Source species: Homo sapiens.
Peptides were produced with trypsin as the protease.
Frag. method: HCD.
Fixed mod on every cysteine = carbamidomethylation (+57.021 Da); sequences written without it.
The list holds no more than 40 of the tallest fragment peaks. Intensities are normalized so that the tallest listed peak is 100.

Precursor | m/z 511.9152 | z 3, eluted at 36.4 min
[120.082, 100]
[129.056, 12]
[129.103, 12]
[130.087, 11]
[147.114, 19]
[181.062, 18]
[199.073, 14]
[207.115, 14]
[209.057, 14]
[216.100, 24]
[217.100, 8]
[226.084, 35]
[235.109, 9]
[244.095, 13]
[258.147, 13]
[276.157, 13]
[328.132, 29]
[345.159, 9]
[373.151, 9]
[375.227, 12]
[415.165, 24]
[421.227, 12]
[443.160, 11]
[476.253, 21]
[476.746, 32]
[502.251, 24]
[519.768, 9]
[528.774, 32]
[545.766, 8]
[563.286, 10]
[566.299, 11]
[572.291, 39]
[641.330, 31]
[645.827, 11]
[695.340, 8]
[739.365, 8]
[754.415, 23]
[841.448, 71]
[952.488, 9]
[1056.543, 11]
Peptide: Q[+0.9840]NFSSQSLEHVEK
Posterior probability: 80%
Next best: QN[+0.9840]FSSQSLEHVEK (20%)
Same sequence; the site is what is uncertain.
Taxon: Homo sapiens
Ions assigned, taking the likeliest candidate: {"imm(F)": 120.08, "y7+": 841.45, "y10++": 572.29, "b2-H2O+": 226.08, "y9++": 528.77, "y8-NH3++": 476.75, "y5+": 641.33, "a2+": 216.10, "y6+": 754.42, "y8-H2O++": 476.25, "y1+": 147.11, "int FS-CO": 207.12, "y2-H2O+": 258.15, "b2+": 244.10, "y2+": 276.16, "y1-H2O+": 129.10, "y7++": 421.23, "y3+": 375.23, "y11++": 645.83, "y9+": 1056.54, "y1-NH3+": 130.09, "y10-H2O++": 563.29, "b3-H2O+": 373.15, "y8-NH3+": 952.49, "y9-H2O++": 519.77, "int FS": 235.11, "int FS-H2O": 217.10}